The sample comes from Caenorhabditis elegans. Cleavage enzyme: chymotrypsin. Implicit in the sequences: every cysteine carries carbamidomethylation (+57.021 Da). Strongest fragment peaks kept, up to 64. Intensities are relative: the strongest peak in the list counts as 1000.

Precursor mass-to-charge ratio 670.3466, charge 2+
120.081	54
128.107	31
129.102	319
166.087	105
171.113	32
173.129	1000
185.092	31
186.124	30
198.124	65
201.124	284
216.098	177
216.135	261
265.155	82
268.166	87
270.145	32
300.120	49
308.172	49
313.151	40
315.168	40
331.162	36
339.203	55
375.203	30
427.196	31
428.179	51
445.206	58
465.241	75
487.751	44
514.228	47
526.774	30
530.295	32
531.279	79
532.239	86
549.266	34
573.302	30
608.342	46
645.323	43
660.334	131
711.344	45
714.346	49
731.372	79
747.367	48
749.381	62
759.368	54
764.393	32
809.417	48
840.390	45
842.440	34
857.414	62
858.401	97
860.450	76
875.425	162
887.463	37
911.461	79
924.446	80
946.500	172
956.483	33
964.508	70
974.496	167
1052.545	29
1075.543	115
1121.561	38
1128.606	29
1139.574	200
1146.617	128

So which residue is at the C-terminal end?
Phenylalanine (F)

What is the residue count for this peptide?
Residue count: 12.

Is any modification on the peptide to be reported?
No reportable modification.

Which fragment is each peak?
166.087 -> y1 | 265.155 -> y2 | 608.342 -> y5 | 809.417 -> y7 | 924.446 -> y8 | 1052.545 -> y9 | 526.774 -> y9 2+ | 1139.574 -> y10 | 201.124 -> b2 | 531.279 -> b5 | 645.323 -> b6 | 860.450 -> b8 | 1075.543 -> b10 | 375.203 -> y3-H2O | 1121.561 -> y10-H2O | 270.145 -> b3-H2O | 714.346 -> b7-H2O | 842.440 -> b8-H2O | 465.241 -> b9-H2O 2+ | 173.129 -> a2 | 198.124 -> SK-H2O internal | 216.098 -> SQ internal | 216.135 -> SK internal | 313.151 -> SKD-H2O internal | 315.168 -> SQV internal | 331.162 -> SKD internal | 445.206 -> SKDN internal | 120.081 -> imm. F

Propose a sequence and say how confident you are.
SISKDNSKSQVF
Confidence: confident, 99%
Runners-up: none in contention

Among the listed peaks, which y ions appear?
y1, y2, y5, y7, y8, y9 and y10.

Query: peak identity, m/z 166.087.
m/z 166.087 is y1: the last residue (F), charge 1+.